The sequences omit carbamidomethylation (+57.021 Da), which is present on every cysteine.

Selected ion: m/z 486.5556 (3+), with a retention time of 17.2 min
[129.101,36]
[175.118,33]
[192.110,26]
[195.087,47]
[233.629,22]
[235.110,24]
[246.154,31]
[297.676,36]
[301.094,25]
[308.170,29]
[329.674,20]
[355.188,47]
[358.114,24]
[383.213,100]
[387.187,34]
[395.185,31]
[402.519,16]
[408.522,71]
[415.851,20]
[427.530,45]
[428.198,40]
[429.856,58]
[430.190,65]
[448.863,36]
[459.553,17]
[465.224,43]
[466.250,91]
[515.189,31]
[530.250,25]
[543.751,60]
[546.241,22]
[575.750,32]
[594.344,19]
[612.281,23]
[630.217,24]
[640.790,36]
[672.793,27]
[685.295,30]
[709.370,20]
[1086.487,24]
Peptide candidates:
  LGHM(diox)VDDKM(ox)HAR (confidence 85%)
Modifications: dioxidation on M4 and oxidation on M9
Precursor error: -7.0 ppm
Share of listed intensity explained: 68%
Bond coverage: 9 of 11
Protein's organism: Flavobacterium johnsoniae
Stretches of unproven order: M4-D6
Fragment matches:
175.118	y1
192.110	y3++
246.154	y2
297.676	y5-CH4SO++
308.170	b3
329.674	y5++
355.188	y6-CH4SO++
358.114	int GHM(diox)
383.213	y3
387.187	y6++
429.856	y10+++
430.190	y10+++ isotope
448.863	y11+++
465.224	prec-CH4SO+++
466.250	y4-CH4SO
515.189	int HM(diox)VD
530.250	y4
543.751	y9-CH4SO++
575.750	y9++
594.344	y5-CH4SO
640.790	y11-CH4SO++
672.793	y11++
685.295	b6
709.370	y6-CH4SO
1086.487	y9-CH4SO

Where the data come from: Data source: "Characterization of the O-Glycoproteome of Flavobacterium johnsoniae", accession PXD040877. The sample was sourced from Flavobacterium johnsoniae UW101. Experimental condition: strain: UW101; material: soluble fraction; extract: SDS-PAGE gel bands, trypsin digest. Digestion protease: trypsin. Analysis was carried out on Orbitrap Fusion Lumos.